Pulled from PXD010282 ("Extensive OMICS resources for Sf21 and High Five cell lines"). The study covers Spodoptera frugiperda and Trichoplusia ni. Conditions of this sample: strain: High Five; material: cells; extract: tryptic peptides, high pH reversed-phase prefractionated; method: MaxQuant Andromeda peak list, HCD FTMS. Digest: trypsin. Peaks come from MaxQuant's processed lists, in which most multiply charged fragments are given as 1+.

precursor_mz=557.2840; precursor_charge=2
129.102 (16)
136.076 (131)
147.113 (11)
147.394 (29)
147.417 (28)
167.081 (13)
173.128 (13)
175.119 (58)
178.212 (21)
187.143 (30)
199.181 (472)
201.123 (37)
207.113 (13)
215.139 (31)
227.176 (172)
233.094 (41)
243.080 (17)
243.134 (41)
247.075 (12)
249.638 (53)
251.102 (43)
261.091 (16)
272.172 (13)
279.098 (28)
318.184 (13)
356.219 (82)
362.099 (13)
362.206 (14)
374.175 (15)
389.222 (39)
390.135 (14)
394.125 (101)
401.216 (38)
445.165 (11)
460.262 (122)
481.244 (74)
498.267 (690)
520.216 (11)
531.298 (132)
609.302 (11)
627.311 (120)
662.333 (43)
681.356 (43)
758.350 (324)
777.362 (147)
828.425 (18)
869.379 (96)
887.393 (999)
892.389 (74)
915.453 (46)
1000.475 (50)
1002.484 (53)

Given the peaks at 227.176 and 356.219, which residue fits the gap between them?
Gap: 129.043 | Match: glutamate (E) | Residue mass: 129.043

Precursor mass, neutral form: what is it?
1112.553 Da, found by subtracting 1.00728 from the m/z and multiplying the difference by 2.

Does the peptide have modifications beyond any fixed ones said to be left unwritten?
No, none to report.

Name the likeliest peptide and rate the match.
LIEMEPPER
Estimated confidence: 99%
Runners-up: none close

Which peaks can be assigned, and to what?
175.119: y(1) +R
401.216: y(3) +PE
498.267: y(4) +P
249.638: y(4)++
627.311: y(5) +E
758.350: y(6) +M
887.393: y(7) +E
1000.475: y(8) +I
227.176: b(2) +LI
356.219: b(3) +E
481.244: y(4)-NH3
609.302: y(5)-H2O
869.379: y(7)-H2O
199.181: a(2)
215.139: internal IE-CO
233.094: internal EM-CO
243.080: internal EM-H2O
243.134: internal IE
261.091: internal EM
374.175: internal IEM
390.135: internal EME

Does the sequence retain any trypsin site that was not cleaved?
Zero missed sites.